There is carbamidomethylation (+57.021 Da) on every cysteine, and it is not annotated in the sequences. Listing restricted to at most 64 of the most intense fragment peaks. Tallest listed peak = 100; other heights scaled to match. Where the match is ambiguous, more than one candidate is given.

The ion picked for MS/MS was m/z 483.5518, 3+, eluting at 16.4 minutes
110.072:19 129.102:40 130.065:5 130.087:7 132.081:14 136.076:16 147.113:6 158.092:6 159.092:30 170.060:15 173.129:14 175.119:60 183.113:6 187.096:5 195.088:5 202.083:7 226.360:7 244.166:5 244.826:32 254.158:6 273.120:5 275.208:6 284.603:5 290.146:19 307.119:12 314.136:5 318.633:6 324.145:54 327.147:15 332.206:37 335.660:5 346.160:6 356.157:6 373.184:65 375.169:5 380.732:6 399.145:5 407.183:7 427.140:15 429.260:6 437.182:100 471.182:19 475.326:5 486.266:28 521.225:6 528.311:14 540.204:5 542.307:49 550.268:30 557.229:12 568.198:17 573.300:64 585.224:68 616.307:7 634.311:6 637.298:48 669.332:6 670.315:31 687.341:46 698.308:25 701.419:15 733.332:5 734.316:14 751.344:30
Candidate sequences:
1. WHM(ox)NLNSLM(ox)DR 99%
Formula: C60H93N19O19S2
Error: -0.1 ppm
Share of listed intensity explained: 67%
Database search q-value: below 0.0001
Taxon: Mus musculus
Annotation:
mz,ion
110.072,imm. H
158.092,y1-NH3
159.092,imm. W
175.119,y1
202.083,int. NS
273.120,y2-NH3
284.603,b4-NH3^2
290.146,y2
324.145,b2
373.184,y3-CH4SO
375.169,int. M(ox)NL
399.145,int. HM(ox)N
407.183,b3-CH4SO
437.182,y3
471.182,b3
486.266,y4-CH4SO
521.225,b4-CH4SO
550.268,y4
557.229,a4
568.198,b4-NH3
573.300,y5-CH4SO
585.224,b4
634.311,b5-CH4SO
637.298,y5
670.315,a5
687.341,y6-CH4SO
698.308,b5
733.332,y6-H2O
734.316,y6-NH3
751.344,y6

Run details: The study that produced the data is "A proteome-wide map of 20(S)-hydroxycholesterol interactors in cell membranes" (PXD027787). The sample was taken from Mus musculus. Conditions of this sample: strain: NIH3T3; material: cell lysate; extract: biotinylated 20(S)-hydroxycholesterol probe pulldown. Peptides were generated by digestion with trypsin. Fragmented by HCD.